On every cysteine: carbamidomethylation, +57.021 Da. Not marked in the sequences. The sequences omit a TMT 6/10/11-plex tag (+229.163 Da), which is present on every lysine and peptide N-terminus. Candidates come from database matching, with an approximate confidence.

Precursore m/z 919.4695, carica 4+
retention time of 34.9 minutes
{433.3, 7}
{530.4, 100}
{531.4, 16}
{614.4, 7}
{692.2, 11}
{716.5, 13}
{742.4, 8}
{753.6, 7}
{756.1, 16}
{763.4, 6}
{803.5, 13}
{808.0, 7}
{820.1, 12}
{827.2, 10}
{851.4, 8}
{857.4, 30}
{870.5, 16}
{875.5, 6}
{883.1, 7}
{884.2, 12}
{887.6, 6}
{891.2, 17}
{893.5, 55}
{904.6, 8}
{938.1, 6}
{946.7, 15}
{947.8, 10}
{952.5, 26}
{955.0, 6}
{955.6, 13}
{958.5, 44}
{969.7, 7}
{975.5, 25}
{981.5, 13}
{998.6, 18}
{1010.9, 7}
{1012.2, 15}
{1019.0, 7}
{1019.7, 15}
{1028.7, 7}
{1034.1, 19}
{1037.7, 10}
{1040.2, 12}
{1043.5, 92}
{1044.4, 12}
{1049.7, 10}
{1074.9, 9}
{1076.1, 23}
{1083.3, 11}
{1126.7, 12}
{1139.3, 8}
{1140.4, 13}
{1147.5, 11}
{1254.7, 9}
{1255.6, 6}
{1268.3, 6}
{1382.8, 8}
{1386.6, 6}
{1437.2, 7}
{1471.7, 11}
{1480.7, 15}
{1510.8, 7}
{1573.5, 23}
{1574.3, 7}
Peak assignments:
| m/z | ion |
|---|---|
| 433.3 | y2 |
| 530.4 | y3 |
| 716.5 | y4 |
| 803.5 | y5 |
| 904.6 | y6 |
| 827.2 | y12++ |
| 891.2 | y13++ |
| 955.0 | y14++ |
| 1019.0 | y15++ |
| 1083.3 | y16++ |
| 1147.5 | y17++ |
| 808.0 | y18+++ |
| 893.5 | y20+++ |
| 614.4 | b3 |
| 742.4 | b4 |
| 870.5 | b5 |
| 998.6 | b6 |
| 1126.7 | b7 |
| 1254.7 | b8 |
| 1382.8 | b9 |
| 1510.8 | b10 |
| 756.1 | b10++ |
| 820.1 | b11++ |
| 884.2 | b12++ |
| 1012.2 | b14++ |
| 1076.1 | b15++ |
| 1140.4 | b16++ |
| 1268.3 | b18++ |
| 1480.7 | b22++ |
| 1573.5 | b23++ |
| 981.5 | b6-NH3 |
| 531.4 | y3 iso1 |
| 1255.6 | b8 iso1 |
Putative peptide: QQQQQQQQQQQQQQQQQQHVTSWPGK [0.99]
Monoisotopic mass: 3673.8464 Da
Explained intensity: 53%
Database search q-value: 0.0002
From protein: Vascular endothelial zinc finger 1 (VEZF1, Q14119)
Protein positions: 337-362
Precursor neutral mass: 3673.849 Da
Stretches of unproven order: Q1-Q3, H19-V20, G25-K26

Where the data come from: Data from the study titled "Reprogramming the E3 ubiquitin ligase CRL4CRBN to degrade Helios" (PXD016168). Sample: Homo sapiens. The sample: run type: fraction series; strain: Jurkat; material: cells; health: T-cell acute lymphoblastic leukemia cell line; time: 4 hours; tmt channels: vehicle (DMSO) x3, ALV1 1 µM, ALV2 1 µM; fraction: 24. Digestion enzyme: trypsin. Mass spectrometer: Orbitrap Fusion Lumos. Fragmentation method: CID. MS2 resolution: low (0.5 m/z tolerance).